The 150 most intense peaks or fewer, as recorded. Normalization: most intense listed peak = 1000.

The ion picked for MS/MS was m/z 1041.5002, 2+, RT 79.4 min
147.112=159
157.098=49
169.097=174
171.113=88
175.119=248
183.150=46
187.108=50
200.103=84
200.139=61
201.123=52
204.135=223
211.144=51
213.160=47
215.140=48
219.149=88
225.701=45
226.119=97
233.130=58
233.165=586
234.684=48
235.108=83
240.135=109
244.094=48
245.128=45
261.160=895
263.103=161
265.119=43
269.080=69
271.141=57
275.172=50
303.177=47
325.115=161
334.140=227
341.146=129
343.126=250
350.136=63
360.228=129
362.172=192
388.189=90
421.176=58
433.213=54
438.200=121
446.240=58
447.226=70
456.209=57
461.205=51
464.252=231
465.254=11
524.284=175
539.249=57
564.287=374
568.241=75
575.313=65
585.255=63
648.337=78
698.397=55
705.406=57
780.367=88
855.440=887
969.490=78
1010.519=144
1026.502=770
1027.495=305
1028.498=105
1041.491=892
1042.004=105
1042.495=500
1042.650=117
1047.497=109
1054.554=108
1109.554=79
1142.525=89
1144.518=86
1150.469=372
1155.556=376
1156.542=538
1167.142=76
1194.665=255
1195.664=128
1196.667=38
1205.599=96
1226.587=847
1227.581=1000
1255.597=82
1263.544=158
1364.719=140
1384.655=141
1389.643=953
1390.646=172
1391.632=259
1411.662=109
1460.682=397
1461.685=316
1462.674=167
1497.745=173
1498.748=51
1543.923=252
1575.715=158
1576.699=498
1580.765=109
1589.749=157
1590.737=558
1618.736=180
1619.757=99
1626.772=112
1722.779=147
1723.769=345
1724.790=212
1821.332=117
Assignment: FLVFDAYAEGNSMLTTFR, 0.90
Modifications: none; Formula: C96H140N22O28S; Theoretical neutral mass: 2080.9928 Da; Mass error: -3.3 ppm; Matched intensity: 43%; Backbone bonds with an ion: 12 of 17; Measured neutral mass: 2080.986 Da
Matched peaks: {"175.119": "y1", "213.160": "LV internal", "215.140": "LT internal", "233.165": "a2", "235.108": "AY internal", "261.160": "b2", "263.103": "FD internal", "334.140": "FDA internal", "350.136": "DAY internal", "360.228": "b3", "362.172": "VFD internal", "421.176": "DAYA internal", "433.213": "SMLT internal", "447.226": "MLTT internal", "524.284": "y4", "855.440": "y7", "969.490": "y8", "1026.502": "y9", "1155.556": "y10", "1226.587": "y11", "1227.581": "b11", "1389.643": "y12", "1390.646": "y12 M+1", "1460.682": "y13", "1461.685": "y13 M+1", "1575.715": "y14", "1722.779": "y15"}

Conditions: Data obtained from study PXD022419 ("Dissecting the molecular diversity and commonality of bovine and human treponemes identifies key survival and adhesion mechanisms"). Conditions of this sample: organism: Treponema phagedenis; material: cell pellet. Proteins were digested with trypsin. Acquisition was done on Q Exactive.